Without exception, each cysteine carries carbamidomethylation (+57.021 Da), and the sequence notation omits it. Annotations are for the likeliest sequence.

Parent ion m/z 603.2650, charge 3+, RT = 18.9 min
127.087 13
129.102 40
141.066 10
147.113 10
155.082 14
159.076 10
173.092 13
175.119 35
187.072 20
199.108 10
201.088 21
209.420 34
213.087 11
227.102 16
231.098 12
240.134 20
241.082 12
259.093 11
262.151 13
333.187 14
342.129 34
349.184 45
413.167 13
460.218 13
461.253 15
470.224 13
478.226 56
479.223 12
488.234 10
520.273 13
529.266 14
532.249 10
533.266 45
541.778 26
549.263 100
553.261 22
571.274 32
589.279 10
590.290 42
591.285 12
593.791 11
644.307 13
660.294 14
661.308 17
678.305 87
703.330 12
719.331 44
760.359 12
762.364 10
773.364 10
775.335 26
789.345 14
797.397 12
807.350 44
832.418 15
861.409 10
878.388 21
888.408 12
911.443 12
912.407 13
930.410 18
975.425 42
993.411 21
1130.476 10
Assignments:
  549.26 y(5)
  678.31 y(6)
  478.23 y(4)
  349.18 y(3)
  807.35 y(7)
  175.12 y(1)
  342.13 internal-PED
  571.27 b(5)-H2O
  993.41 y(9)
  878.39 y(8)
  201.09 internal-AE
  187.07 internal-DA
  240.13 b(2)-H2O
  930.41 b(8)
  227.10 internal-PE
  660.29 y(6)-H2O
  789.35 y(7)-H2O
  173.09 internal-AE-CO
  413.17 internal-PEDA
  262.15 y(2)
  912.41 b(8)-H2O
  460.22 y(4)-H2O
  470.22 b(4)-H2O
  241.08 internal-EE-H2O
  231.10 internal-TE
  213.09 internal-TE-H2O
  259.09 internal-EE
  199.11 internal-TP
  488.23 b(4)
  589.28 b(5)
  159.08 internal-DA-CO
  1130.48 b(10)
Best candidate: EKTETPEDAEEAESSR, very strong, 99%
Monoisotopic mass: 1806.7755 Da; Precursor mass error: -1.3 ppm; Bond coverage: 11 of 15; Protein match: Eukaryotic translation initiation factor 5B (TGGT1_214270, S7UR99); Position in protein: 439-454; Species: Toxoplasma gondii; Residues the ladder does not order: E1-E4, P6-E7

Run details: Sampled organism(s): Toxoplasma gondii GT1. Recorded for this sample: material: tachyzoites. Proteins were proteolysed with trypsin. MS/MS acquired on Q Exactive.